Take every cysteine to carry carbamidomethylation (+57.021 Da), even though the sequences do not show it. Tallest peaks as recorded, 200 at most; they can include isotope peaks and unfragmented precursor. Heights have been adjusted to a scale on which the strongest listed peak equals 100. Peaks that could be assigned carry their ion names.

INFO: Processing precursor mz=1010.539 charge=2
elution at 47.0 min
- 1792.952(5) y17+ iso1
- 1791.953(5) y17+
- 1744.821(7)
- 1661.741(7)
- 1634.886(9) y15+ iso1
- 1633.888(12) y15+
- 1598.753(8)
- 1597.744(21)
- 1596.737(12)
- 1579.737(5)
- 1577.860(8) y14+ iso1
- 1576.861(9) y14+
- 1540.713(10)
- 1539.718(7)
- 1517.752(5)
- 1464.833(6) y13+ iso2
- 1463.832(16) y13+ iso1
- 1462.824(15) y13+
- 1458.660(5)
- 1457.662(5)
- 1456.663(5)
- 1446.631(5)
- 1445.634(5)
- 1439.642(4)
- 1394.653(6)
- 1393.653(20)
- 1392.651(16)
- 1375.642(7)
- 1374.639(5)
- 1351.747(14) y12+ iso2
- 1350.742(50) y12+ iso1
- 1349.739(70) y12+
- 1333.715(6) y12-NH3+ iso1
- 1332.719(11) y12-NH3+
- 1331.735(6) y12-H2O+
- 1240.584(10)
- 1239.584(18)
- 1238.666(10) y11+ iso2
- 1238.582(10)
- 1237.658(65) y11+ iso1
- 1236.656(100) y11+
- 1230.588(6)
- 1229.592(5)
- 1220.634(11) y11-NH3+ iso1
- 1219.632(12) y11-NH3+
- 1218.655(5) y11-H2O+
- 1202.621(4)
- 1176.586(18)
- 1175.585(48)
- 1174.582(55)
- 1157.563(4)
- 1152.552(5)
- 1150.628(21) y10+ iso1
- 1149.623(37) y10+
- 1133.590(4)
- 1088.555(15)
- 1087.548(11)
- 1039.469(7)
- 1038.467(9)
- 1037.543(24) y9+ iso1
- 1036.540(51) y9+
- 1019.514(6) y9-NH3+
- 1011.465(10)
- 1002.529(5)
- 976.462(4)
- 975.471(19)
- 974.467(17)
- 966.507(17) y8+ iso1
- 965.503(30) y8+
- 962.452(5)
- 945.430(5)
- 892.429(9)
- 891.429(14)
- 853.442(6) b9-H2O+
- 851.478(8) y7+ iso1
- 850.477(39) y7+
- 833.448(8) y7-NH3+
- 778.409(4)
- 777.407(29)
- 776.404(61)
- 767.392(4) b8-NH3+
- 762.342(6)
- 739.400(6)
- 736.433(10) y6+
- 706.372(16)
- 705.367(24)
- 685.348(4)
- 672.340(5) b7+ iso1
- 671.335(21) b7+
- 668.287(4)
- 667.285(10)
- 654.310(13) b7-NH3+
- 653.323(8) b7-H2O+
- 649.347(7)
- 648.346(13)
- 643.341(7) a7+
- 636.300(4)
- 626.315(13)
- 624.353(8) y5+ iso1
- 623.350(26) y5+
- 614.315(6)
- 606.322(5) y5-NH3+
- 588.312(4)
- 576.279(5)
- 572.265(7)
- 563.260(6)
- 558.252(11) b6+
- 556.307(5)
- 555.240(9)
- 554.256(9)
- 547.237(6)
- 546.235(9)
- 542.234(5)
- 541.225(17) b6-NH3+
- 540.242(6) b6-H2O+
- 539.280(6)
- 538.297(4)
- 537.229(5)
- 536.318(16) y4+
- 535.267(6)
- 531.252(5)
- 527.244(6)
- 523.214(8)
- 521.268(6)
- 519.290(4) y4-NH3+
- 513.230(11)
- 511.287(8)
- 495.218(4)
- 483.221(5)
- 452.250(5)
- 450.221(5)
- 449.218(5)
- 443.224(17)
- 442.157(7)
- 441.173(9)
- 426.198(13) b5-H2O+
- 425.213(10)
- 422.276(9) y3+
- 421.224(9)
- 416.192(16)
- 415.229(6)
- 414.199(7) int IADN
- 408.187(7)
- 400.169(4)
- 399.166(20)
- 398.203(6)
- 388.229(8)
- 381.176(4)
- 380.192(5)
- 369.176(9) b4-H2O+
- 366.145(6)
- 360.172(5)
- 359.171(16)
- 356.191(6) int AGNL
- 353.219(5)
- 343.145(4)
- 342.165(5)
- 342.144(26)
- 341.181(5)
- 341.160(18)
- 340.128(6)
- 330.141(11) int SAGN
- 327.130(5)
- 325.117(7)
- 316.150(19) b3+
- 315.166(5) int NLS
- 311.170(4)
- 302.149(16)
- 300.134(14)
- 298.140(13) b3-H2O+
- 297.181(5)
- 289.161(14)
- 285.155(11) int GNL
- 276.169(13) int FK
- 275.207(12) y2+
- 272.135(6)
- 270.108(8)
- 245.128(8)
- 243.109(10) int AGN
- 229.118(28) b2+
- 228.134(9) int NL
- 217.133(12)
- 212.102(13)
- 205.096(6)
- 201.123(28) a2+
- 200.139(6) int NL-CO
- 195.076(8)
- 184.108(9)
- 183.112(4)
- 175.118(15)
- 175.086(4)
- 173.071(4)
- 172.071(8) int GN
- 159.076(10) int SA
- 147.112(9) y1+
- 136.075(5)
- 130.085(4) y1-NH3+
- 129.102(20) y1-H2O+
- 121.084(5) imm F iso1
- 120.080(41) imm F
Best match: VESAGNLLSIADNLSNFKK
Match confidence: possible
Not ruled out: VESAGNLLSLADNLSNFKK (possible)
Observed mass: 2019.063 Da

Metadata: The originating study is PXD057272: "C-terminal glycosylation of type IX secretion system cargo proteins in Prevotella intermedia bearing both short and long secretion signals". The origin of the sample is Prevotella intermedia ATCC 25611 = DSM 20706. Digestion protease: trypsin. The instrument in this experiment was Orbitrap Fusion Lumos.